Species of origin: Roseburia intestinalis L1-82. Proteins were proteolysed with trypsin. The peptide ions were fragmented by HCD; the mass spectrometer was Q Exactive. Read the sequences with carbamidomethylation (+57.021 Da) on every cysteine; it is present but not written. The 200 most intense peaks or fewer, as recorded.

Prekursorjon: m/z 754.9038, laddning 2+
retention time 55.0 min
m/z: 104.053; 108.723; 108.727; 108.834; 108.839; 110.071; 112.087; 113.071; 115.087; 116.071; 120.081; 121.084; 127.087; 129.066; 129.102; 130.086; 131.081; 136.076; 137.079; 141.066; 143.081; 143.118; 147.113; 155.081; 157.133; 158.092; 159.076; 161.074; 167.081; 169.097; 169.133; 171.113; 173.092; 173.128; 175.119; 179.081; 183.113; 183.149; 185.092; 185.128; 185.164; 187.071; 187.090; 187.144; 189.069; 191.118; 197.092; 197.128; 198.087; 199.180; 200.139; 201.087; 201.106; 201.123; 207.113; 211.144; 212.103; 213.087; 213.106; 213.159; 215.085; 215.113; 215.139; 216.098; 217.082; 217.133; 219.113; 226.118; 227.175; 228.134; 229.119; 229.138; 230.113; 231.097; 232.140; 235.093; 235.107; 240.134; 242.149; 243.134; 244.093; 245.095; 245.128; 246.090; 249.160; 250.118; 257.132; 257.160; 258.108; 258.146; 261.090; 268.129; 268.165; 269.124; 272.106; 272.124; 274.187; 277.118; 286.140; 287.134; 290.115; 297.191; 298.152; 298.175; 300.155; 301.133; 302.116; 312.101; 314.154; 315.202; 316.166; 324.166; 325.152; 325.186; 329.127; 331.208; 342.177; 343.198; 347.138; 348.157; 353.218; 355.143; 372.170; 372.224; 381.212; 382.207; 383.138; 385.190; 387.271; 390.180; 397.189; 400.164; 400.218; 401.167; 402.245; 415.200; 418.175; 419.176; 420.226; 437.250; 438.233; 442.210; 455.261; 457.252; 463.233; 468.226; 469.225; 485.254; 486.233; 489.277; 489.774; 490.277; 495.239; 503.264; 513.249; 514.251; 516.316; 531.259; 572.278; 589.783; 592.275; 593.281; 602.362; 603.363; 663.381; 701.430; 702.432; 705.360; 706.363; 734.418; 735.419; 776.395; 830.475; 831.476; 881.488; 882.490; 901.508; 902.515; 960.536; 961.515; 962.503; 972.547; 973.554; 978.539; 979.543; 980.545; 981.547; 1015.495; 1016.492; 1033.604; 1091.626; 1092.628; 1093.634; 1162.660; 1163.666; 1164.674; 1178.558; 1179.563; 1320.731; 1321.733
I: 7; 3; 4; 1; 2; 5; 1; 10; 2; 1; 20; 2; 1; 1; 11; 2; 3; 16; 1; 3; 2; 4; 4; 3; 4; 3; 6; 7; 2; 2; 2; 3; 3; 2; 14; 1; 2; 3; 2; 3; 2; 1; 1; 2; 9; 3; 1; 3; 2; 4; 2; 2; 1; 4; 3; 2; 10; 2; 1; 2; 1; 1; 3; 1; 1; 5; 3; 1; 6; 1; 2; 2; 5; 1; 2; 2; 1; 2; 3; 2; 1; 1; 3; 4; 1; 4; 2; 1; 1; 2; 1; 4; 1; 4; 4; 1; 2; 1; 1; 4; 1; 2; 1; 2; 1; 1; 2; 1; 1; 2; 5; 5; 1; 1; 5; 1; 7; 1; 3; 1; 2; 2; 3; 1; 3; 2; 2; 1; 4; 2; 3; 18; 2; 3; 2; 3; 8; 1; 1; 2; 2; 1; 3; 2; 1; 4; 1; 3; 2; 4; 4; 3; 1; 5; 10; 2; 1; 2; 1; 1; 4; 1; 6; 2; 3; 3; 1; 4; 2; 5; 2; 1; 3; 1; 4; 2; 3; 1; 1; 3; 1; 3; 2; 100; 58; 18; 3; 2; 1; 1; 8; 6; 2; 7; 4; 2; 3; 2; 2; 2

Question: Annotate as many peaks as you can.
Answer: 978.539: y8, 979.543: y8 iso1, 120.081: immonium F, 980.545: y8 iso2, 400.164: b5-H2O, 175.119: y1, 212.103: int GTA-H2O, 513.249: b6-H2O, 189.069: b2, 1091.626: y9, 418.175: b5, 104.053: immonium M, 1162.660: y10, 161.074: a2, 159.076: int GT, 1092.628: y9 iso1, 329.127: b4-H2O, 734.418: y6, 503.264: a6, 230.113: int GTA, 316.166: int PFA, 217.133: int PF-CO, 592.275: int PFAFE, 705.360: int PFAFEI, 1163.666: y10 iso1, 881.488: y7, 157.133: int AI-CO, 387.271: y3, 246.090: b3, 272.106: int MGT-H2O, 245.128: int PF, 173.092: int TA, 158.092: y1-NH3, 219.113: int FA, 183.149: int IP-CO, 961.515: y8-NH3, 401.167: b5-H2O iso1, 141.066: int GT-H2O, 347.138: b4, 981.547: y8 iso3, 185.128: int AI, 663.381: y5, 191.118: int FA-CO, 215.139: int EI-CO, 131.081: int GT-CO, 155.081: int TA-H2O, 1320.731: y12, 390.180: a5, 213.159: int IV, 882.490: y7 iso1, 514.251: b6-H2O iso1, 531.259: b6, 243.134: int EI, 1093.634: y9 iso2, 1321.733: y12 iso1, 211.144: int IP, 274.187: y2, 706.363: int PFAFEI iso1, 735.419: y6 iso1, 121.084: immonium F iso1, 1164.674: y10 iso2, 185.164: int IV-CO, 463.233: int PFAF, 257.160: y2-NH3, 348.157: int AFE, 419.176: b5 iso1, 593.281: int PFAFE iso1, 112.087: immonium R-NH3, 516.316: y4, 960.536: y8-H2O, 213.106: int GTA-H2O iso1, 343.198: int GTAI, 290.115: int MGT, 277.118: int FE

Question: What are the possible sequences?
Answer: GMGTAIPFAFEIVR (0.99)

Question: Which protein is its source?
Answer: DJ-1 family protein (inhA, C7G7B3), residues 151 to 164.

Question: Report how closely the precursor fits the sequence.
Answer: Referenced to the computed m/z of 754.9001, the error is +4.9 ppm.

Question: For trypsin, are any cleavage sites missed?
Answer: No missed cleavages.

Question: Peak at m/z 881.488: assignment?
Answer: m/z 881.488: y7, the last 7 residues (FAFEIVR), charge 1+.